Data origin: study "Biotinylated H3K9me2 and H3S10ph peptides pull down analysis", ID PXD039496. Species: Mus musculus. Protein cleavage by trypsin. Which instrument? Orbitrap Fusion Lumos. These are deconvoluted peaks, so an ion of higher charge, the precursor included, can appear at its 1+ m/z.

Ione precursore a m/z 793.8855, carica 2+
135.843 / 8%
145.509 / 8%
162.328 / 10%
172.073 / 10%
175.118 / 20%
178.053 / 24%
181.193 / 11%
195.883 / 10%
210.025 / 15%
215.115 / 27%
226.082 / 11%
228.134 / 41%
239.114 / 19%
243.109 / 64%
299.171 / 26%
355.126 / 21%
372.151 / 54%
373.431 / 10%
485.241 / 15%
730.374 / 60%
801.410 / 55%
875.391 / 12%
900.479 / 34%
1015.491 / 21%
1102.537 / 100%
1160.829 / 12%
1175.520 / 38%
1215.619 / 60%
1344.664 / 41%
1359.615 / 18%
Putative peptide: (cam)-NAEISDVAPVEETR
Estimated confidence: 80%
Could also be: none of these (prob. 20%)
Observed mass: 1585.756 Da
Peak labels:
y1	175.118
y6	730.374
y7	801.410
y8	900.479
y10	1102.537
y11	1215.619
y12	1344.664
b1	172.073
b2	243.109
b3	372.151
b4	485.241
b2-NH3	226.082
b3-NH3	355.126
a2	215.115